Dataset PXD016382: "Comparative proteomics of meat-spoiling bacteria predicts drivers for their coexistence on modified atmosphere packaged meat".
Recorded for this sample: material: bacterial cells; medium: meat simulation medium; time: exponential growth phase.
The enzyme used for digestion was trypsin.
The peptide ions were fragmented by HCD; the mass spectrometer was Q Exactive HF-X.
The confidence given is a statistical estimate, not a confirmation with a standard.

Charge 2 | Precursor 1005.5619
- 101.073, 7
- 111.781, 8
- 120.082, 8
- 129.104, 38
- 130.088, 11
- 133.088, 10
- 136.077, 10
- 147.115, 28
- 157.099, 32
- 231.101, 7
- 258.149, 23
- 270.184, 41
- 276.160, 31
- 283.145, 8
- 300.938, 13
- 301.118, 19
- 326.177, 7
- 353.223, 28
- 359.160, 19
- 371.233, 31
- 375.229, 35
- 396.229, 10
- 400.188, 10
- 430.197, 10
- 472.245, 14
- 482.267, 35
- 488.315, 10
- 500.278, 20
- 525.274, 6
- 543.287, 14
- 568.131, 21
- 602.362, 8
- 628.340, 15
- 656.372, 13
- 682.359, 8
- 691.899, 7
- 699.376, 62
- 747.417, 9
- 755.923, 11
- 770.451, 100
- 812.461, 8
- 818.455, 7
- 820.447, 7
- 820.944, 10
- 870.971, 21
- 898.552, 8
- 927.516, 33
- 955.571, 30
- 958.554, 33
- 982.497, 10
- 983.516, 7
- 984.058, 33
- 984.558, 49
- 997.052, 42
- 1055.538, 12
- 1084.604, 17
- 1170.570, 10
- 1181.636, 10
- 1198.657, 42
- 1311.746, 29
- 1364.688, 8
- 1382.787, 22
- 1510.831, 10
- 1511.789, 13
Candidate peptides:
  [Carbamyl]-ILTEQALNEGKPANIVEK | 90%
Modified residues: carbamylation on the N-terminus
Calculated monoisotopic mass: 2009.0793 Da
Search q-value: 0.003
Precursor neutral mass: 2009.109 Da
Residues the ladder does not order: P12-A13
Assignments:
- 101.073, 7 Imm-Q
- 111.781, 8 unknown
- 120.082, 8 unknown
- 129.104, 38 a1
- 130.088, 11 y1-NH3
- 133.088, 10 unknown
- 136.077, 10 unknown
- 147.115, 28 y1
- 157.099, 32 b1
- 231.101, 7 internal TE
- 258.149, 23 y2-H2O
- 270.184, 41 b2
- 276.160, 31 y2
- 283.145, 8 internal PAN
- 300.938, 13 unknown
- 301.118, 19 internal NEG
- 326.177, 7 unknown
- 353.223, 28 b3-H2O
- 359.160, 19 internal TEQ
- 371.233, 31 b3
- 375.229, 35 y3
- 396.229, 10 internal PANI
- 400.188, 10 unknown
- 430.197, 10 internal TEQA
- 472.245, 14 internal LTEQ
- 482.267, 35 b4-H2O
- 488.315, 10 y4
- 500.278, 20 b4
- 525.274, 6 unknown
- 543.287, 14 unknown
- 568.131, 21 unknown
- 602.362, 8 y5
- 628.340, 15 b5
- 656.372, 13 y12++
- 682.359, 8 b6-NH3
- 691.899, 7 y13++
- 699.376, 62 b6
- 747.417, 9 y14-NH3++
- 755.923, 11 y14++
- 770.451, 100 y7
- 812.461, 8 b7
- 818.455, 7 b15++
- 820.447, 7 y15++
- 820.944, 10 y15++ isotope
- 870.971, 21 y16++
- 898.552, 8 y8
- 927.516, 33 y17++
- 955.571, 30 y9
- 958.554, 33 unknown
- 982.497, 10 unknown
- 983.516, 7 unknown
- 984.058, 33 unknown
- 984.558, 49 unknown
- 997.052, 42 precursor-NH3++
- 1055.538, 12 b9
- 1084.604, 17 y10
- 1170.570, 10 unknown
- 1181.636, 10 y11-NH3
- 1198.657, 42 y11
- 1311.746, 29 y12
- 1364.688, 8 unknown
- 1382.787, 22 y13
- 1510.831, 10 y14
- 1511.789, 13 unknown